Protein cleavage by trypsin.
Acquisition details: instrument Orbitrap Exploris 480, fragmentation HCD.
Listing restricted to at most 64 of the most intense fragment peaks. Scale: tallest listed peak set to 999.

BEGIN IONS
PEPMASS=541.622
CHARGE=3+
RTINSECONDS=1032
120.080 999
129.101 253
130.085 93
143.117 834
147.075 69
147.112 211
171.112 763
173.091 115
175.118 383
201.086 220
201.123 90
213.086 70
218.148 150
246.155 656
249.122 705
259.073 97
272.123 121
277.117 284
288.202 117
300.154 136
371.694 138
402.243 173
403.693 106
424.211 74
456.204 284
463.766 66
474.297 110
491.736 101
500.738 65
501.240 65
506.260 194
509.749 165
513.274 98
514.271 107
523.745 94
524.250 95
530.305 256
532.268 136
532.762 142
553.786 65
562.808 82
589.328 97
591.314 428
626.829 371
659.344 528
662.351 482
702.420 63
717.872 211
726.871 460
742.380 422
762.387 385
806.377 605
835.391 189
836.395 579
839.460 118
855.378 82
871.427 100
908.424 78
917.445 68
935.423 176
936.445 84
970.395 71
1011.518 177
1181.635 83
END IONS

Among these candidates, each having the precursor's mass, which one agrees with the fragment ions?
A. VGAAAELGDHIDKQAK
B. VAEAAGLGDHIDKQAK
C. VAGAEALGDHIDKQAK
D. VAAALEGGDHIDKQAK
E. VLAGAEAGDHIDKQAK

Answer: B
b and y ions that find a matching peak: 10 for A, 17 for B, 12 for C, 11 for D and 9 for E.

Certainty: 0.99
Peak assignments:
y(1): 147.112
y(2): 218.148
y(4): 474.297
y(5): 589.328
y(6): 702.420
y(7): 839.460
y(9): 1011.518
y(9)++: 506.260
y(10)++: 562.808
y(11): 1181.635
y(11)++: 591.314
y(12)++: 626.829
y(13)++: 662.351
y(14)++: 726.871
y(15)++: 762.387
b(2): 171.112
b(3): 300.154
y(1)-H2O: 129.101
y(1)-NH3: 130.085
y(2)-NH3: 201.123
y(14)-H2O++: 717.872
b(5)-H2O: 424.211
a(2): 143.117
int AEA: 272.123